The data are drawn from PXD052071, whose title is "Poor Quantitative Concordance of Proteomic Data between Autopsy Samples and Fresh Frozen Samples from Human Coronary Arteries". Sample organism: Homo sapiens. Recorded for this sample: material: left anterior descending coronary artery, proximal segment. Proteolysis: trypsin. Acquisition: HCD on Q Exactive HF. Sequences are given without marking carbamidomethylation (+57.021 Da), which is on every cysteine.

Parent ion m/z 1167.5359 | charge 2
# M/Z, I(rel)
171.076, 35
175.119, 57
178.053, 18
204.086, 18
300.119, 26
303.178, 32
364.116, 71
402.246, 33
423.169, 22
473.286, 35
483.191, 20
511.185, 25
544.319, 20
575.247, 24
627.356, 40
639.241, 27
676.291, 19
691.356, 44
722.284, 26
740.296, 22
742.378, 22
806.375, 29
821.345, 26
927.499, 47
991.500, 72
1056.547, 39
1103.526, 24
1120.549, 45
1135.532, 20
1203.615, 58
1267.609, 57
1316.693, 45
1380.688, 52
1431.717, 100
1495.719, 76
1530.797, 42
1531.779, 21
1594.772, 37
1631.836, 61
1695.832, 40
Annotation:
175.12	y1+ +R
303.18	y2+ +Q
402.25	y3+ +V
473.29	y4+ +A
544.32	y5+ +A
691.36	y6+ +M(ox)
806.38	y7+ +D
991.50	y9+ +GK
1120.55	y10+ +E
1267.61	y11+ +F
1380.69	y12+ +L
1495.72	y13+ +D
1594.77	y14+ +V
1695.83	y15+ +T
364.12	b3+ +TDM(ox)
511.19	b4+ +F
639.24	b5+ +Q
740.30	b6+ +T
627.36	y6-CH4SO+
927.50	y9-CH4SO+
1056.55	y10-CH4SO+
1103.53	y10-NH3+
1203.62	y11-CH4SO+
1316.69	y12-CH4SO+
1431.72	y13-CH4SO+
1530.80	y14-CH4SO+
1631.84	y15-CH4SO+
300.12	b3-CH4SO+
575.25	b5-CH4SO+
676.29	b6-CH4SO+
722.28	b6-H2O+
821.35	b7-H2O+
483.19	a4+
423.17	internal-M(ox)FQ
Peptide: TDM(ox)FQTVDLFEGKDM(ox)AAVQR (prob. 0.99)
Mods: oxidation on M3 and oxidation on M15
Elemental formula: C99H156N26O35S2
Intensity explained: 91%
Cleavages seen: 16 of 19
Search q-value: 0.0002
From protein: Transgelin (TAGLN, Q01995)
Protein positions: 109-128